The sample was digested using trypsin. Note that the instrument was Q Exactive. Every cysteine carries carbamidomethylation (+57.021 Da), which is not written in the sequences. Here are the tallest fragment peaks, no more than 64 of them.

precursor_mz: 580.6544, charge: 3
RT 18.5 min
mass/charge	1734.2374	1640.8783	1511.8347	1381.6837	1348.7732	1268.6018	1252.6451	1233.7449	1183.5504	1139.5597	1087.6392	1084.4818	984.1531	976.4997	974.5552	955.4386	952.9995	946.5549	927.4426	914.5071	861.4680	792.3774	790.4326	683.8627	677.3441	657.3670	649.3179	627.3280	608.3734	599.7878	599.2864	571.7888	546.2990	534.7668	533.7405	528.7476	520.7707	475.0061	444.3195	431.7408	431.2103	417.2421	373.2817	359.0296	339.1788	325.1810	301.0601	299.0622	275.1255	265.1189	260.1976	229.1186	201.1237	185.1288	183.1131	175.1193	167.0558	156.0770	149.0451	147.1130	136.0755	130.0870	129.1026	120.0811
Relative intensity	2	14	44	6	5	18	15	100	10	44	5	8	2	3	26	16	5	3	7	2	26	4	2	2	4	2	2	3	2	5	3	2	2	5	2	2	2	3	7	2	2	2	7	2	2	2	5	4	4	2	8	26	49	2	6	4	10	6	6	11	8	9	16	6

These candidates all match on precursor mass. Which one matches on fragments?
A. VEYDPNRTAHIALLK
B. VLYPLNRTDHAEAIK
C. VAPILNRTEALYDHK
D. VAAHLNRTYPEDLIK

A
Matched b and y fragment ions: 10 for A, 4 for B, 3 for C and 5 for D.

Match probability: 99%
Interpreted peaks:
1233.7449 → y11
201.1237 → a2
1511.8347 → y13
229.1186 → b2
129.1026 → y1-H2O
1640.8783 → y14
147.1130 → y1
1183.5504 → b10
130.0870 → y1-NH3
136.0755 → immonium Y
260.1976 → y2
444.3195 → y4
373.2817 → y3
1348.7732 → y12
677.3441 → internal-PNRTAH
608.3734 → y11-H2O++
185.1288 → internal-IA